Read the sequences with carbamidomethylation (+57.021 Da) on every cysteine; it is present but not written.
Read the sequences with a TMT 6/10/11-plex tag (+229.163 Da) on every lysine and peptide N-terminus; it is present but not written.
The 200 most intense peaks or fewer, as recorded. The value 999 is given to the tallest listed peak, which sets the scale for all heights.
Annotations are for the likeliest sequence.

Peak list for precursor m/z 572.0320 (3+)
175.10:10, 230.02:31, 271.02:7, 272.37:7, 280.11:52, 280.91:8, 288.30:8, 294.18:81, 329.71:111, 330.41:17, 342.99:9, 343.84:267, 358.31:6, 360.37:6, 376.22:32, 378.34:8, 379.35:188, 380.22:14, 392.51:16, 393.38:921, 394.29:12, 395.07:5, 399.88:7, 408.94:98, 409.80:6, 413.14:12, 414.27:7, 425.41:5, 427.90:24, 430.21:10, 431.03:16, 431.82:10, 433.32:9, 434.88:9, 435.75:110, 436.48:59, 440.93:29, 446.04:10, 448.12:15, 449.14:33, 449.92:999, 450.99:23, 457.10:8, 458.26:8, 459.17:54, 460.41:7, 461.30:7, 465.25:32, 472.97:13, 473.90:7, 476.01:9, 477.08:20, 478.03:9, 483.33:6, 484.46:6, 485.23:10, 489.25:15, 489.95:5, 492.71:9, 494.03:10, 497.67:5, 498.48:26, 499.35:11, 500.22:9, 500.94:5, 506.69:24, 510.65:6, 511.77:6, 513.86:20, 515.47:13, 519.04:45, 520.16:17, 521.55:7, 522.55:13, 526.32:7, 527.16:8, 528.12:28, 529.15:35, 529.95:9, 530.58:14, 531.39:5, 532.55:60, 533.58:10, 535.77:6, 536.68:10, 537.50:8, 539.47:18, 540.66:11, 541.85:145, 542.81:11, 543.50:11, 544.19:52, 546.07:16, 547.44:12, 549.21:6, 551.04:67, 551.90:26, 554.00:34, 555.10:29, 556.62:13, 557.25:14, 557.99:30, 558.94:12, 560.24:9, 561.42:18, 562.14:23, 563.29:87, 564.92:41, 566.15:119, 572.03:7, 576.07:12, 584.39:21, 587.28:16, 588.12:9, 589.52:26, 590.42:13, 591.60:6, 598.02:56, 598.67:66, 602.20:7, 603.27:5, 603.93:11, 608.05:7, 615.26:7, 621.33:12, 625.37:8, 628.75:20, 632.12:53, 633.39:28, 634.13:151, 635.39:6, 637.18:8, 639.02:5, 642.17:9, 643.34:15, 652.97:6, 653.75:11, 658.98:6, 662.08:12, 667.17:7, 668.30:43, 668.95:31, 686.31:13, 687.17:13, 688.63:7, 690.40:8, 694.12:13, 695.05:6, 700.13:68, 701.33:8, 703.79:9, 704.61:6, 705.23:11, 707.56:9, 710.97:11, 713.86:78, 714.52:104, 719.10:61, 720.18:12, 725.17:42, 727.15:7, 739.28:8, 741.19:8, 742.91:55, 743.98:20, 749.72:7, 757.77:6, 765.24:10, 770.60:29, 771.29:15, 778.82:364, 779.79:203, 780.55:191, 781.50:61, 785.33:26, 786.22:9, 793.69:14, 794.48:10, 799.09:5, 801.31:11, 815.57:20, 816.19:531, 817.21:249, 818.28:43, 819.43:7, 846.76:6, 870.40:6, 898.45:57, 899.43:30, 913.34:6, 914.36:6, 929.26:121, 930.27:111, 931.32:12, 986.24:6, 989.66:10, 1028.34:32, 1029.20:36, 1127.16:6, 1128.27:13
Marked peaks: 816.19: y7, 408.94: y7++, 465.25: y8++ +L, 294.18: b1++ +K, 343.84: b2++ +V, 393.38: b3++ +V, 449.92: b4++ +L, 498.48: b5++ +P, 541.85: b6++ +S, 634.13: b8++ +LA, 770.60: b10++ +CL, 566.15: prec-H2O+++, 817.21: y7 isotope
Putative peptide: KVVLPSLACLR
Conf.: 99%
Mods: only the fixed ones | Theoretical neutral mass: 1713.0741 Da | Error: +0.1 ppm | Explained intensity: 44% | Cleavages seen: 8 of 10 | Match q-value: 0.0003 | Stretches of unproven order: L7-A8, C9-L10

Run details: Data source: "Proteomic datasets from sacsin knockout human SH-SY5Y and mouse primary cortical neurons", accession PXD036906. The origin of the sample is Mus musculus. Proteolysis was carried out with trypsin. The fragmentation method was CID. Low-resolution MS/MS; allow 0.5 m/z on fragment masses.